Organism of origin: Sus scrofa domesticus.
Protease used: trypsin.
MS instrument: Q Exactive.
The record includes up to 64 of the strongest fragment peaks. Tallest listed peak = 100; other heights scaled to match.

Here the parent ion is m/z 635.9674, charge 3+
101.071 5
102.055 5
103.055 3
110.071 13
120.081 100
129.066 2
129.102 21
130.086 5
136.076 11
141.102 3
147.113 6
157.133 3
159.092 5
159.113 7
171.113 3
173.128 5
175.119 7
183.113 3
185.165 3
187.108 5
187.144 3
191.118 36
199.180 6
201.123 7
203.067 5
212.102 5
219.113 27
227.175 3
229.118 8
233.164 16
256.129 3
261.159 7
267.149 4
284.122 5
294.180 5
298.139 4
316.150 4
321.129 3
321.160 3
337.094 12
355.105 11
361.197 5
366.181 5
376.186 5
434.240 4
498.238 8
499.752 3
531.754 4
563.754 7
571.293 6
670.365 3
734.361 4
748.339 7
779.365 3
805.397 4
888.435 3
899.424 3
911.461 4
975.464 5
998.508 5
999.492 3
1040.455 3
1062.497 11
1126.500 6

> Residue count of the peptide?
Residue count: 17.

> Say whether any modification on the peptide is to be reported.
Yep: oxidation on M10 and oxidation on M15.

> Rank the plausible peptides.
- AFFLDSVSSM(ox)AVHGM(ox)FK: 99%

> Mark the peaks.
120.081,immonium F
191.118,a2
219.113,b2
129.102,y1-H2O
233.164,internal FL-CO
110.071,immonium H
1062.497,y10-CH4SO
229.118,internal LD
498.238,y4
159.113,internal SV-CO
201.123,internal LD-CO
563.754,y10 2+
261.159,internal FL
147.113,y1
1126.500,y10
130.086,y1-NH3
376.186,internal FLD
203.067,internal DS
366.181,b3
187.108,internal SV
975.464,y9-CH4SO
294.180,y2
316.150,internal LDS
298.139,internal LDS-H2O
531.754,y10-CH4SO 2+
434.240,y4-CH4SO
734.361,y6
805.397,y7
670.365,y6-CH4SO
171.113,internal AV
888.435,y8-CH4SO

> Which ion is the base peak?
m/z 120.081 corresponds to immonium F, i.e. the immonium ion of phenylalanine.

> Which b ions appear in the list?
b2 and b3.

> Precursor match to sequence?
The deviation from the calculated m/z of 635.9673 is +0.1 ppm.

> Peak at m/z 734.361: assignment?
At m/z 734.361 the ion is y6, which denotes the last 6 residues (VHGMFK), charge 1+.